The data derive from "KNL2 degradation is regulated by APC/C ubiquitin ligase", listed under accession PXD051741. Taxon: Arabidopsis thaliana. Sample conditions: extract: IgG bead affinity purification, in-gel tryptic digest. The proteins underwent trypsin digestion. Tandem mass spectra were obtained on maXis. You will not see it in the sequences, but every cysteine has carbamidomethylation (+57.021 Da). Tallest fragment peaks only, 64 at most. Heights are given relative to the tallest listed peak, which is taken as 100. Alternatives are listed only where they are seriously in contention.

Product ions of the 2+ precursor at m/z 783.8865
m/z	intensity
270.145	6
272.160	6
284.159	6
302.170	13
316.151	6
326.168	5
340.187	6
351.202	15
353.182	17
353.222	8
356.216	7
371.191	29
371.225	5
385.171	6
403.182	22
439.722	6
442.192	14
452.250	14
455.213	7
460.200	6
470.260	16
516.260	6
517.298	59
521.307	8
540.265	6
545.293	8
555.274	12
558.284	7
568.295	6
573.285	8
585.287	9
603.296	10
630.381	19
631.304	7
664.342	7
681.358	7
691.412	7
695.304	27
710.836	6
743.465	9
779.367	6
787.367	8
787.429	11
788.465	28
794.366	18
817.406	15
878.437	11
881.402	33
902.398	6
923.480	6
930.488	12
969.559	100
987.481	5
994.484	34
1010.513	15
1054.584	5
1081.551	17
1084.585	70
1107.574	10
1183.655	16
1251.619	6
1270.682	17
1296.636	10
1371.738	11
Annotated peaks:
695.304	y6
794.366	y7 +V
881.402	y8 +S
994.484	y9 +L
1107.574	y10 +I
1251.619	y12 +GS
316.151	b3 +SDL
460.200	b5 +GS
573.285	b6 +I
631.304	y6-CH4SO
817.406	y8-CH4SO
930.488	y9-CH4SO
545.293	y10-H2O++
442.192	b5-H2O
555.274	b6-H2O
Assignment: SDLGSILSVGM(ox)NETK
Match confidence: probable
Formula: C64H111N17O26S
Calculated monoisotopic mass: 1565.7607 Da
Explained intensity: 23%
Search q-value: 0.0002
Neutral mass: 1565.758 Da